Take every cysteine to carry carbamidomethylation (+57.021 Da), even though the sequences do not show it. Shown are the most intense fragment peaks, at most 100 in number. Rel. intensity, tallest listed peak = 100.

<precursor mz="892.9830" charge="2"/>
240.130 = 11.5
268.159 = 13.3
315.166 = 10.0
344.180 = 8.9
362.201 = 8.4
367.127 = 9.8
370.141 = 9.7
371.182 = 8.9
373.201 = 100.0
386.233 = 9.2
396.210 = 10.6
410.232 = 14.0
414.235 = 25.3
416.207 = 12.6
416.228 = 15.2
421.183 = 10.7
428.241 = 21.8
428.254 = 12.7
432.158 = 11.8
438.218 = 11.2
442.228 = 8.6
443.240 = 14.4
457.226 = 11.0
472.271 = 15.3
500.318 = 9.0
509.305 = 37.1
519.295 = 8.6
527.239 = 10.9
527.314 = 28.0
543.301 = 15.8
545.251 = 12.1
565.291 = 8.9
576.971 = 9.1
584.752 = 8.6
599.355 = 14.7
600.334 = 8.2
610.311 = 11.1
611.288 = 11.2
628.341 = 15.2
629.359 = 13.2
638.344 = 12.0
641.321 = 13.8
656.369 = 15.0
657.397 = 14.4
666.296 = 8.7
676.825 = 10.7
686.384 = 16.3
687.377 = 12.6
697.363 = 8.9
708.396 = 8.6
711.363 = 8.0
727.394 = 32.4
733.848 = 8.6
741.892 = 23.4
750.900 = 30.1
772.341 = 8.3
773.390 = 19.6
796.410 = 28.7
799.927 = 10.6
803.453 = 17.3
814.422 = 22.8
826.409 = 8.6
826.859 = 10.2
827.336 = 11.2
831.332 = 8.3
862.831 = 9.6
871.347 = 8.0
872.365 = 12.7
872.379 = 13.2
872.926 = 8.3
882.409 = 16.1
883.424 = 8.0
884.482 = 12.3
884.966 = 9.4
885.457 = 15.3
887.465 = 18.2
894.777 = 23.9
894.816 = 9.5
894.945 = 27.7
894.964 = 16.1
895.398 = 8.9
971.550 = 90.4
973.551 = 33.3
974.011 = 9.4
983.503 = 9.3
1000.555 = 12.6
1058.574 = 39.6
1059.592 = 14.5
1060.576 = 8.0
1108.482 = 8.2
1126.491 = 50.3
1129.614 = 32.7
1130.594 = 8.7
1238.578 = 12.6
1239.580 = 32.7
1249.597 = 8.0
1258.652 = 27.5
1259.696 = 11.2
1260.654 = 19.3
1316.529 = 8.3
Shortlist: {"VSVQLEASPAFLAVPEK": 0.99}
PTMs: none; Precursor mass error: -11.5 ppm; Intensity explained: 40%; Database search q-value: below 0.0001
Peak annotations: 268.159 -> b3-18, 315.166 -> int(SVQ), 373.201 -> y3, 386.233 -> a4, 414.235 -> b4, 442.228 -> int(QLEA), 472.271 -> y4, 509.305 -> b5-18, 527.314 -> b5, 543.301 -> y5, 638.344 -> b6-18, 656.369 -> b6, 686.384 -> y13^2, 727.394 -> b7, 741.892 -> y14-17^2, 796.410 -> b8-18, 799.927 -> y15^2, 803.453 -> y7, 814.422 -> b8, 884.482 -> precursor-17^2, 971.550 -> y9, 1058.574 -> y10, 1129.614 -> y11, 1258.652 -> y12

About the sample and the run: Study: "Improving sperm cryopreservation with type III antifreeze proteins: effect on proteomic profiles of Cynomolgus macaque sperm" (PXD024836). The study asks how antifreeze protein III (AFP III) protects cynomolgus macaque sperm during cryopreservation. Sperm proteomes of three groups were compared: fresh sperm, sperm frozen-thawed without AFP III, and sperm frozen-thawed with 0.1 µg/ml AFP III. The sample: organism: Macaca fascicularis; material: sperm. Digestion protease: trypsin. Measured on timsTOF Pro.